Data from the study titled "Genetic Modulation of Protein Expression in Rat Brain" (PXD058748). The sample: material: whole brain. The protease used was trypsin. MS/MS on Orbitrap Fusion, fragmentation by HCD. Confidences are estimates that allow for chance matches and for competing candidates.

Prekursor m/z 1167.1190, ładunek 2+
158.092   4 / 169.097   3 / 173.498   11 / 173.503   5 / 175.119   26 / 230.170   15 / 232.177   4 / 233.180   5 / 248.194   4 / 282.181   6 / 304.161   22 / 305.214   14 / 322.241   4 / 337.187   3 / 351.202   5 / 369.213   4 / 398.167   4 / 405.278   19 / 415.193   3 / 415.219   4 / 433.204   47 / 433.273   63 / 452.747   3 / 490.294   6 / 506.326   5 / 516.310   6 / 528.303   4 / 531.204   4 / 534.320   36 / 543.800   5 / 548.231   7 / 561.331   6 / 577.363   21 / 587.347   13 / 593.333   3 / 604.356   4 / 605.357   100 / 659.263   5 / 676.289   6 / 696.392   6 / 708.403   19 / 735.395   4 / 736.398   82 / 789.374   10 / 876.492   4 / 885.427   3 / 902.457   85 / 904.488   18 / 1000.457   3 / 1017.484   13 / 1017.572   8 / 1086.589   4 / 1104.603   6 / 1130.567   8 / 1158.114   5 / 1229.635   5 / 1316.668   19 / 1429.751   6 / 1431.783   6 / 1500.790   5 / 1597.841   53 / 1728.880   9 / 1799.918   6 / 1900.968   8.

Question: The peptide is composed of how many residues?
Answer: 18 residues long.

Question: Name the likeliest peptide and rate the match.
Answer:
#1 [TMTpro]-QTAMPAISVLDLLQDEER (very high, 99%)

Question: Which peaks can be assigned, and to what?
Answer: y1 (175.12) | y2 (304.16) | y3 (433.20) | y4 (548.23) | y5 (676.29) | y6 (789.37) | y7 (902.46) | y8 (1017.48) | y9 (1130.57) | y10 (1229.64) | y11 (1316.67) | y12 (1429.75) | y13 (1500.79) | y14 (1597.84) | y15 (1728.88) | y16 (1799.92) | y17 (1900.97) | b1 (433.27) | b2 (534.32) | b3 (605.36) | b4 (736.40) | b6 (904.49) | b7 (1017.57) | b8 (1104.60) | b11 (1431.78) | y1-NH3 (158.09) | y3-H2O (415.19) | y4-NH3 (531.20) | y5-NH3 (659.26) | y7-NH3 (885.43) | y8-NH3 (1000.46) | b2-H2O (516.31) | b3-H2O (587.35) | b8-H2O (1086.59) | a1 (405.28) | a2 (506.33) | a3 (577.36) | a4 (708.40) | a6 (876.49) | precursor-H2O^2+ (1158.11) | internal PA (169.10) | internal PAI (282.18) | internal PAIS (369.21) | internal SVLD (415.22) | cleaved tag (305.21)

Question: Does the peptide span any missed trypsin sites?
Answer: None.